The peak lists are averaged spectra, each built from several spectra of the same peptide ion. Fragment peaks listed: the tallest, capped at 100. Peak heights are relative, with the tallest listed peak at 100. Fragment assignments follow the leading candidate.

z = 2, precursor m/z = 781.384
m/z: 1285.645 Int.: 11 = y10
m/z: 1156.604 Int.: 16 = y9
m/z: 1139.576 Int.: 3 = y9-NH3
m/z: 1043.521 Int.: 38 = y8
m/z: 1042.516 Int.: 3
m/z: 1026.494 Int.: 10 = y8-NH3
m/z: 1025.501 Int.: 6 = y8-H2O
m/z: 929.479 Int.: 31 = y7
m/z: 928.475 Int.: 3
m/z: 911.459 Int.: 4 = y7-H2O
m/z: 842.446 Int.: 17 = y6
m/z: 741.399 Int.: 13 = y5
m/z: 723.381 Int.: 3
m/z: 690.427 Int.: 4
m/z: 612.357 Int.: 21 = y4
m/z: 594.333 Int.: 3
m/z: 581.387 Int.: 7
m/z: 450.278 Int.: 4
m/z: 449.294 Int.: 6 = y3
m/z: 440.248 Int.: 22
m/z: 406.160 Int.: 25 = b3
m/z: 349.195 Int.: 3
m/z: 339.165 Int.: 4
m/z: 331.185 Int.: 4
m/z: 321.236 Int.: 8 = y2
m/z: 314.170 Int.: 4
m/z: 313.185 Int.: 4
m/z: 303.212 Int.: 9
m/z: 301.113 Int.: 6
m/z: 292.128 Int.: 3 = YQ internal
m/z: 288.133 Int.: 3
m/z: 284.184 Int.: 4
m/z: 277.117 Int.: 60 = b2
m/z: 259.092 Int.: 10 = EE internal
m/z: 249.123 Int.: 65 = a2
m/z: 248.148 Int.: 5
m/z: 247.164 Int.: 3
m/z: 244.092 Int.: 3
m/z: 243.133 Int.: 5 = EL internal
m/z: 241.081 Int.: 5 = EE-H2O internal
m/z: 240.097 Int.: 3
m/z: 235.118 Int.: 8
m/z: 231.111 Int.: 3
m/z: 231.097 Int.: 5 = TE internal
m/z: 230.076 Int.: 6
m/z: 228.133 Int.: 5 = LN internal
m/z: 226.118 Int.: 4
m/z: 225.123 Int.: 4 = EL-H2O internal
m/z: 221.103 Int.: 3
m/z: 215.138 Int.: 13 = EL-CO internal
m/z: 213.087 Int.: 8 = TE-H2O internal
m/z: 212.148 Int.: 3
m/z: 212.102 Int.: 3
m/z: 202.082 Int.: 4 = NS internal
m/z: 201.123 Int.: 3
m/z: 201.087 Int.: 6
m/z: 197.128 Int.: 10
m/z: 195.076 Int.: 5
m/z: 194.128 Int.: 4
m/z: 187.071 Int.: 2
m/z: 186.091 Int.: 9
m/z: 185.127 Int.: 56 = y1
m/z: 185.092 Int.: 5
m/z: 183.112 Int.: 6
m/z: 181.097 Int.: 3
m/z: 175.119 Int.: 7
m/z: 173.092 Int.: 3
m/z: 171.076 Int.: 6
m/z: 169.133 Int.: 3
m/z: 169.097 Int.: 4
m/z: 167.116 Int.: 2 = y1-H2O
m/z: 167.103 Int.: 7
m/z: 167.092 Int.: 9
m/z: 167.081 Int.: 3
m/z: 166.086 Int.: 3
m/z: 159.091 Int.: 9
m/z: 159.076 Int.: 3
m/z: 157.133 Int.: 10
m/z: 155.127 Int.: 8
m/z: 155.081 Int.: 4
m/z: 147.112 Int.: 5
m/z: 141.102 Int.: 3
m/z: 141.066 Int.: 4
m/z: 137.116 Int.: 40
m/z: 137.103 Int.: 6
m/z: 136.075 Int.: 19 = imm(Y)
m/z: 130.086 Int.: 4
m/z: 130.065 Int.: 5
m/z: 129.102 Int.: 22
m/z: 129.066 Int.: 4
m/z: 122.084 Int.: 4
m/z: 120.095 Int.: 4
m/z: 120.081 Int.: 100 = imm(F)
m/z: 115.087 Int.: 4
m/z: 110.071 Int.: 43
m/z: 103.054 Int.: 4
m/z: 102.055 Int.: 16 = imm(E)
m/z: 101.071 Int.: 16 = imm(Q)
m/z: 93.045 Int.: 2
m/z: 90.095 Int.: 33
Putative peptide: FEELNSTEYQK[Label:13C(6)15N(2)]R[Label:13C(6)15N(4)] (99%)
Modified residues: a heavy SILAC label on K11 and a heavy SILAC label on R12
Elemental formula: C55[13C]12H102N12[15N]6O24
Protein match: Energy-dependent translational throttle protein EttA (ettA, P0A9W3)
Residues whose order the peaks leave open: F1-E2

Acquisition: The sample was prepared from Escherichia coli. These are HCD spectra.